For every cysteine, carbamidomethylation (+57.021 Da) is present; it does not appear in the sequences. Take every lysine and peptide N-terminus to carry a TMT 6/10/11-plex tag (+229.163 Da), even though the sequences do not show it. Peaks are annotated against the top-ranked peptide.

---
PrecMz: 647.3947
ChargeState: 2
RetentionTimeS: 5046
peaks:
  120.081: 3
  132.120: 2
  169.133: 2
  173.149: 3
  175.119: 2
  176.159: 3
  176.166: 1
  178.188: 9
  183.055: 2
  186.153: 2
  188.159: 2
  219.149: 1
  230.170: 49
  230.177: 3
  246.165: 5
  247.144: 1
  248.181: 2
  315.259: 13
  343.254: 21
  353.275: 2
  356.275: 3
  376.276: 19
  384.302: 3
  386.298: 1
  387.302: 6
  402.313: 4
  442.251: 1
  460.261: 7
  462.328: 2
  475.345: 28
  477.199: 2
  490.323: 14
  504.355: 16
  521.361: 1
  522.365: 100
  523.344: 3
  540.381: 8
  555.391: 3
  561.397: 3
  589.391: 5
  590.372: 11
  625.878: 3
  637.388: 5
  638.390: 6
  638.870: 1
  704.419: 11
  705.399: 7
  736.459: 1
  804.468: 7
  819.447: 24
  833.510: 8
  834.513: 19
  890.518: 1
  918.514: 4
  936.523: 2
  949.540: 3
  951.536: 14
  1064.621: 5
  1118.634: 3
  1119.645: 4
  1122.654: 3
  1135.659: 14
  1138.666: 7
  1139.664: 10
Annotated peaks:
ion	m/z
y(1)	376.276
y(2)	475.345
y(3)	590.372
y(4)	705.399
y(5)	804.468
y(6)	951.536
b(1)	343.254
b(2)	490.323
b(3)	589.391
b(4)	704.419
b(5)	819.447
b(6)	918.514
a(1)	315.259
a(2)	462.328
a(3)	561.397
a(6)	890.518
precursor-H2O^2	638.390
int. FVDD	477.199
imm F	120.081
tag ion	230.170
Peptide call: IFVDDVK [99%]
Calculated mass: 1292.7746 Da | Precursor mass error: +0.2 ppm | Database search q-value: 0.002 | Protein: Secernin-1 (SCRN1, Q12765) | Precursor neutral mass: 1292.775 Da

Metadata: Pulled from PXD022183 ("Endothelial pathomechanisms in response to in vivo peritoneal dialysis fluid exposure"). The sample was prepared from Homo sapiens. The peptides result from digestion with trypsin. The instrument was Q Exactive, and the fragmentation method was HCD.